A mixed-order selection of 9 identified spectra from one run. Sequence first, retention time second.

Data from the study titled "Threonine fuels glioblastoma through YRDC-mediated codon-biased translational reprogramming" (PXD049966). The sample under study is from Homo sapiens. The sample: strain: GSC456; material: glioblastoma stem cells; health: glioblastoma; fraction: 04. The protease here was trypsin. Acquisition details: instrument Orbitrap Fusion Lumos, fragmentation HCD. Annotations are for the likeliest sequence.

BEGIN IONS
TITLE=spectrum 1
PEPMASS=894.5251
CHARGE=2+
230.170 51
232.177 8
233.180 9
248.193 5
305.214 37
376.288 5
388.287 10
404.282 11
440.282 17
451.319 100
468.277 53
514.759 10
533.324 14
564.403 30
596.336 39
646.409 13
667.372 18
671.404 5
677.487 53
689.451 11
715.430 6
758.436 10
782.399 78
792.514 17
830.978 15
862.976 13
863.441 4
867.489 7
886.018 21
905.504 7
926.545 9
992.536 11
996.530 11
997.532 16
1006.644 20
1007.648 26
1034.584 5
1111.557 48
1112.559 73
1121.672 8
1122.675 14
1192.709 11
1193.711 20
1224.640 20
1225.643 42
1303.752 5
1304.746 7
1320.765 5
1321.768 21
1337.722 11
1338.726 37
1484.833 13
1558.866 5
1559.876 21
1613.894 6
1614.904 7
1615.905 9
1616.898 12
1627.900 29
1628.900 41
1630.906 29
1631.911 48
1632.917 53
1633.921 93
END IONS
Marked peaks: 305.214 is whole tag, 440.282 is a1, 451.319 is y1, 468.277 is b1, 564.403 is y2, 596.336 is b2, 667.372 is b3, 677.487 is y3, 782.399 is b4, 792.514 is y4, 996.530 is b6, 1006.644 is y6, 1111.557 is b7, 1121.672 is y7, 1192.709 is y8, 1224.640 is b8, 1320.765 is y9, 1337.722 is b9
Call: [TMTpro]-YQADITDLLK[TMTpro] (99%)
Elution time: 108.5 minutes

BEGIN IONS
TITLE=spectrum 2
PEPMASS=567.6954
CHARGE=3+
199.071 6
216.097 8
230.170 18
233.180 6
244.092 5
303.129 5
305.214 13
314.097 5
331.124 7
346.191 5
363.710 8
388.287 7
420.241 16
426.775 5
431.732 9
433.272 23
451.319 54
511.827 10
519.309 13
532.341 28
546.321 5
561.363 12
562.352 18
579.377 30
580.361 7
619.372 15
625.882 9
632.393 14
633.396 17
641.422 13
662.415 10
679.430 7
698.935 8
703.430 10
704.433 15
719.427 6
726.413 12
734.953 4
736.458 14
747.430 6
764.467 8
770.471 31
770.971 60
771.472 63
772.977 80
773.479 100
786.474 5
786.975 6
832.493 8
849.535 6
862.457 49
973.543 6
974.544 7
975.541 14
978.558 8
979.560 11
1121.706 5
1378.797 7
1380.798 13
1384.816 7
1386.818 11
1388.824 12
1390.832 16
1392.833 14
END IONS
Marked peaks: 305.214 is whole tag, 420.241 is b1, 426.775 is b2^2+, 451.319 is y1, 511.827 is b4^2+, 561.363 is b5^2+, 562.352 is y2-H2O, 580.361 is y2, 625.882 is b6^2+, 641.422 is y6^2+, 679.430 is y3, 849.535 is y5, 1121.706 is b5
Call: [TMTpro]-DK[TMTpro]GLVEK[TMTpro] (98%)
Probably co-isolated: [TMTpro]-QVSQDLM[Oxidation]QK[TMTpro] (3+, m/z 567.65): 532.341 is b2, 579.377 is y2, 619.372 is b3, 726.413 is y3, 747.430 is b4, 862.457 is b5, 975.541 is b6
Elution time: 55.4 minutes

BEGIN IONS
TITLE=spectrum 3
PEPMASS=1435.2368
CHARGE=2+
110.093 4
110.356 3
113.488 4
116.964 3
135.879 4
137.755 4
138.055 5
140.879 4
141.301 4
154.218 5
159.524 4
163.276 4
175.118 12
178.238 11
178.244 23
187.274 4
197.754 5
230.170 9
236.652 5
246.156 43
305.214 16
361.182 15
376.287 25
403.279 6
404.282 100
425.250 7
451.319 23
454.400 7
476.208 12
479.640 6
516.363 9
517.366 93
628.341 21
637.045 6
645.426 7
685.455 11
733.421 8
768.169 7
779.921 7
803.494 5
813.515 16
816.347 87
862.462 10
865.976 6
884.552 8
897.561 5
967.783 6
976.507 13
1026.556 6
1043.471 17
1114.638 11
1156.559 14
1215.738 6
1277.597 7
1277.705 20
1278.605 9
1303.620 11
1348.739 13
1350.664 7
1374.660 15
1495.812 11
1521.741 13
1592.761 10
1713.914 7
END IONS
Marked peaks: 175.118 is y1, 246.156 is y2, 305.214 is whole tag, 361.182 is y3, 376.287 is a1, 404.282 is b1, 476.208 is y4, 517.366 is b2, 685.455 is b4, 813.515 is b5, 816.347 is y7, 884.552 is b6, 1043.471 is y9, 1114.638 is b8, 1156.559 is y10, 1277.705 is b9, 1303.620 is y11, 1348.739 is b10, 1374.660 is y12, 1495.812 is b11, 1521.741 is y13, 1592.761 is y14, 1713.914 is b13
Call: [TMTpro]-VLPAQATEYAFAFIQVPQDDDAR (99%)
Elution time: 131.7 minutes

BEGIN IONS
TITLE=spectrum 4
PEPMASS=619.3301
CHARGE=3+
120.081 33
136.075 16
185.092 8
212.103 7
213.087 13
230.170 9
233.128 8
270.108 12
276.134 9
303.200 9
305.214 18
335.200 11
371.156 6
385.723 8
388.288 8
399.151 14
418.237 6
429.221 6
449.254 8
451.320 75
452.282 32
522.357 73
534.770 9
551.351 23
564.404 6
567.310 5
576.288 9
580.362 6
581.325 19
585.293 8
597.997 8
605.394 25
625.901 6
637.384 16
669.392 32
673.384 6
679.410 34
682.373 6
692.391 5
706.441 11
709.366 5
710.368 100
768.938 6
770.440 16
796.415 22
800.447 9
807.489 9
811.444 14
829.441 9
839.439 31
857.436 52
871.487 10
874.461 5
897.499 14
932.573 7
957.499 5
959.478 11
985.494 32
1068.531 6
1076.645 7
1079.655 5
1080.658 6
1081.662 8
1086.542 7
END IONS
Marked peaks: 120.081 is imm(F), 276.134 is int(FQ), 303.200 is y3-CH4SO^2+, 305.214 is whole tag, 335.200 is y3^2+, 385.723 is y4^2+, 451.320 is y1, 452.282 is b1, 522.357 is y2, 581.325 is b2, 597.997 is parent-CH4SO^3+, 605.394 is y3-CH4SO, 669.392 is y3, 682.373 is a3, 706.441 is y4-CH4SO, 710.368 is b3, 770.440 is y4, 807.489 is y5-CH4SO, 829.441 is a4, 857.436 is b4, 871.487 is y5, 957.499 is a5, 985.494 is b5, 1068.531 is b6-H2O, 1086.542 is b6
Call: [TMTpro]-FEEFQTTM[Oxidation]AK[TMTpro] (99%)
Elution time: 78.5 minutes

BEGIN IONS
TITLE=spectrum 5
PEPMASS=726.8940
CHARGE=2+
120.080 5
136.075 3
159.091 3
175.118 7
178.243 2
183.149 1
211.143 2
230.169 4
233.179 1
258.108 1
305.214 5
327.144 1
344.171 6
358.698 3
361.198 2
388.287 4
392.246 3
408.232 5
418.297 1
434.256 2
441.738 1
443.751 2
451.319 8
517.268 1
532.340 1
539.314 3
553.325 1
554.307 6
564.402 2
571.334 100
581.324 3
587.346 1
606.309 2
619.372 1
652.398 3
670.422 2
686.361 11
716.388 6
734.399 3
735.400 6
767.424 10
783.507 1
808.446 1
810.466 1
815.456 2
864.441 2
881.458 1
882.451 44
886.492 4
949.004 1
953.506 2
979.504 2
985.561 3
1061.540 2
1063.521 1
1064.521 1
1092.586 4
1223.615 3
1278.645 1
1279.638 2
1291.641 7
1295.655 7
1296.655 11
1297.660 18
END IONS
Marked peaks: 120.080 is imm(F), 159.091 is imm(W), 175.118 is y1, 183.149 is int(PI-CO), 211.143 is int(PI), 305.214 is whole tag, 344.171 is y2-NH3, 361.198 is y2, 392.246 is b1, 539.314 is b2, 553.325 is y4-H2O, 554.307 is y4-NH3, 571.334 is y4, 652.398 is b3, 686.361 is y5, 767.424 is b4, 864.441 is b5-H2O, 882.451 is b5, 979.504 is b6, 1061.540 is y8, 1092.586 is b7
Call: [TMTpro]-SFLDDPIWR (99%)
Elution time: 107.5 minutes

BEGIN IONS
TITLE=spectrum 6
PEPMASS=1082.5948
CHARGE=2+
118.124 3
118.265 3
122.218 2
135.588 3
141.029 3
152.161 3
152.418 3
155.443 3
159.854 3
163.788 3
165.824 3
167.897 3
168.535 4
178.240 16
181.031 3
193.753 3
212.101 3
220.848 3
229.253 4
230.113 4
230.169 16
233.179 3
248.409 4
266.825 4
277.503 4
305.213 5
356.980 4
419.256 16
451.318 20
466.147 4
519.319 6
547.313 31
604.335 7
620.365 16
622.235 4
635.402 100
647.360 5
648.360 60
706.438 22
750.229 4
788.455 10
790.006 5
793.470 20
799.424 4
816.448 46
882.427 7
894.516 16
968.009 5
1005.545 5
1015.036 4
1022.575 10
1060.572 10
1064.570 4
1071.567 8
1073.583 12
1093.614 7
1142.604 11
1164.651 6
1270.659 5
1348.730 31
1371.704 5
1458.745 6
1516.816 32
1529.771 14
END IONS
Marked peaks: 212.101 is int(QT-H2O), 230.113 is int(QT), 305.213 is whole tag, 419.256 is b1, 451.318 is y1, 519.319 is a2, 547.313 is b2, 620.365 is a3, 635.402 is y3, 648.360 is b3, 706.438 is y4, 788.455 is a5, 793.470 is y5, 799.424 is b5-NH3, 816.448 is b5, 894.516 is y6, 1005.545 is y7-NH3, 1022.575 is y7, 1071.567 is b8, 1073.583 is parent-H2O^2+, 1093.614 is y8, 1142.604 is b9, 1164.651 is y9, 1270.659 is b10, 1348.730 is y11, 1371.704 is b11, 1458.745 is b12, 1516.816 is y13, 1529.771 is b13
Call: [TMTpro]-NQTPAPSAAQTSAPSK[TMTpro] (99%)
Elution time: 48.7 minutes

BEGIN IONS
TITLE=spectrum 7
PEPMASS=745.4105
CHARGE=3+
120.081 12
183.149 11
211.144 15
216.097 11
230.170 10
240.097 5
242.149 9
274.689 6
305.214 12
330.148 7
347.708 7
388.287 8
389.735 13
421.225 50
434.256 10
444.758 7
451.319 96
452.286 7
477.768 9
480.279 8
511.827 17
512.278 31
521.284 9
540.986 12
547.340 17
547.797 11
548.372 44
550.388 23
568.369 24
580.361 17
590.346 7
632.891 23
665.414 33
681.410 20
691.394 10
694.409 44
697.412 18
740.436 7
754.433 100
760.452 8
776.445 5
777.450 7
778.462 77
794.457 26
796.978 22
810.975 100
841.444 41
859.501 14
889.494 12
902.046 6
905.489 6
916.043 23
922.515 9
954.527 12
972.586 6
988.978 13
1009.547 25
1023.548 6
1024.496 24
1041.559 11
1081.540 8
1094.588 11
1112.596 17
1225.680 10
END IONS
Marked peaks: 120.081 is imm(F), 305.214 is whole tag, 434.256 is b1, 451.319 is y1, 547.340 is b2, 550.388 is y2, 665.414 is y3, 694.409 is b3, 776.445 is y4-H2O, 777.450 is b4-CH4SO, 794.457 is y4, 841.444 is b4, 905.489 is y5-NH3, 922.515 is y5, 954.527 is b5, 1009.547 is y6, 1023.548 is b6-H2O, 1041.559 is b6, 1094.588 is b7-H2O, 1112.596 is b7, 1225.680 is b8
Call: [TMTpro]-EIFM[Oxidation]LSALSQEDVK[TMTpro] (99%)
Elution time: 112.7 minutes

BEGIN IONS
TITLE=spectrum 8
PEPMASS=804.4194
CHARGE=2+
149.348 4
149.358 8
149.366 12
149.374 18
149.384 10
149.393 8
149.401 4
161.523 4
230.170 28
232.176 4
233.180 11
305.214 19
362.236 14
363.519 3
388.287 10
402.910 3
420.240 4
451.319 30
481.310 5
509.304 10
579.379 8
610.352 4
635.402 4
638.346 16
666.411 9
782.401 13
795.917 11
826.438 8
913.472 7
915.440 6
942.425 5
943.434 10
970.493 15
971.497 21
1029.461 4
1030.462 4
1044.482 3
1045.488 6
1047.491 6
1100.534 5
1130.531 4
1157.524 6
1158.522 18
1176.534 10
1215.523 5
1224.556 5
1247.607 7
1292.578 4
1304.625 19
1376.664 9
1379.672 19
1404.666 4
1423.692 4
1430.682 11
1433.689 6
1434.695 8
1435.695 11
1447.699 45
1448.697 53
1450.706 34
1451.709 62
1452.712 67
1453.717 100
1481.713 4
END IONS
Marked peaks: 305.214 is whole tag, 362.236 is b1, 451.319 is y1, 481.310 is a2, 509.304 is b2, 579.379 is y2, 610.352 is a3, 638.346 is b3, 666.411 is y3, 782.401 is b5, 826.438 is y4, 913.472 is y5, 942.425 is b6, 970.493 is y6, 1029.461 is b7, 1030.462 is b7 M+1, 1157.524 is b8
Call: [TMTpro]-GFEGSC[Carbamidomethyl]SQK[TMTpro] (99%)
Elution time: 47.0 minutes

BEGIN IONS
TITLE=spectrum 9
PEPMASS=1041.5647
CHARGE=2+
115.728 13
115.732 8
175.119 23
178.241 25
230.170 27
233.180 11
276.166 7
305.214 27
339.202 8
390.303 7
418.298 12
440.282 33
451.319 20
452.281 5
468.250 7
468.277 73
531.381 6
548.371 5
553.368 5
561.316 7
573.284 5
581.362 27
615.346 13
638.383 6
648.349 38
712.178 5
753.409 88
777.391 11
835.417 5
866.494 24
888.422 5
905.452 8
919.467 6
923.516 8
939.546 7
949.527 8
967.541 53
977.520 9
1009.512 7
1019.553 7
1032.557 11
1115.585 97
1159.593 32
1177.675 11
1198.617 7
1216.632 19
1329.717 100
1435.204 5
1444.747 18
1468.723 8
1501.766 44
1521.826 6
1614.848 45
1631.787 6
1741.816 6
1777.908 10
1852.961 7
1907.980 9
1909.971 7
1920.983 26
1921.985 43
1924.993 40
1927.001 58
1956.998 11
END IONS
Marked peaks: 175.119 is y1, 305.214 is whole tag, 339.202 is int(PLQ), 440.282 is a1, 468.277 is b1, 553.368 is a2, 561.316 is y4, 581.362 is b2, 638.383 is b3, 648.349 is y5, 753.409 is b4, 777.391 is y6, 866.494 is b5, 888.422 is y7-NH3, 905.452 is y7, 939.546 is a6, 949.527 is b6-H2O, 967.541 is b6, 1032.557 is parent-H2O^2+, 1115.585 is y9, 1177.675 is b8, 1198.617 is y10-H2O, 1216.632 is y10, 1329.717 is y11, 1444.747 is y12, 1501.766 is y13, 1614.848 is y14, 1777.908 is b13-NH3
Call: [TMTpro]-YLGDLTPLQESC[Carbamidomethyl]LIR (99%)
Elution time: 114.9 minutes